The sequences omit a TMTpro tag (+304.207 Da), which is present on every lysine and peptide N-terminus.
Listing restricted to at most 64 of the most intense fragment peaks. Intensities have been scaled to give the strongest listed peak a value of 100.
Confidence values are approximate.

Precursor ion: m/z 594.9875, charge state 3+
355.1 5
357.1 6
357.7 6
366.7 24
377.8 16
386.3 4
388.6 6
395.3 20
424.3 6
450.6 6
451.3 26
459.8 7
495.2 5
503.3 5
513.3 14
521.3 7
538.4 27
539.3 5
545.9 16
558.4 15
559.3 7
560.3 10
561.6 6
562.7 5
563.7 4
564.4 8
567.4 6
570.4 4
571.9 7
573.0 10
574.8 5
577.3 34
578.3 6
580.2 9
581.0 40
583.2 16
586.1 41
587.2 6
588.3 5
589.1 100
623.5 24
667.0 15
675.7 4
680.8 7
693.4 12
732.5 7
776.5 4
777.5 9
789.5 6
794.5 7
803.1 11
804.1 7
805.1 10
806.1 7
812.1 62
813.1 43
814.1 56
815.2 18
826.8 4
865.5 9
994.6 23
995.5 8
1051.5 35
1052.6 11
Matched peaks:
589.1  precursor-H2O+++
586.1  b9-H2O++
1051.5  b8+
538.4  y2+
451.3  y1+
366.7  y4++
623.5  b10++
994.6  b7+
395.3  y5++
545.9  y8++
667.0  b11++
693.4  b4+
1052.6  b8+ 13C
865.5  b6+
995.5  b7+ 13C
564.4  b3+
459.8  y6++
732.5  y4+
794.5  b5+
521.3  y2-NH3+
789.5  y5+
539.3  y2+ 13C
776.5  b5-H2O+
Proposed peptide: SATETAEGHGSK [firm]
Modifications: only the fixed ones | Elemental formula: C62[13C]14H125N17[15N]4O27 | Monoisotopic mass: 1781.9405 Da | Mass error: +0.1 ppm | Matched intensity: 46% | Bonds covered: 8 of 11 | Protein: Autophagy-related 18a, isoform E (Atg18a, M9PER1) | Residues: 261-272 | Measured neutral mass: 1781.941 Da | Order not fixed by the main ion series: S1-T3, H9-G10

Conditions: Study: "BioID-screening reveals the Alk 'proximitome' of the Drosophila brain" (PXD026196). The sample originates from Drosophila melanogaster. Streptavidin pull-down of biotinylated proteins from larval brains, on-bead LysC/trypsin digestion, TMTpro labelling, high-pH reversed-phase fractionation; nanoLC C18 on Orbitrap Fusion Lumos, data-dependent SPS-MS3 reporter quantitation. Recorded for this sample: material: larval brain; extract: streptavidin pull-down of biotinylated proteins. Peptides were generated by digestion with trypsin. Spectra from Orbitrap Fusion Lumos, fragmentation method CID. Fragment m/z values are accurate only to about 0.5.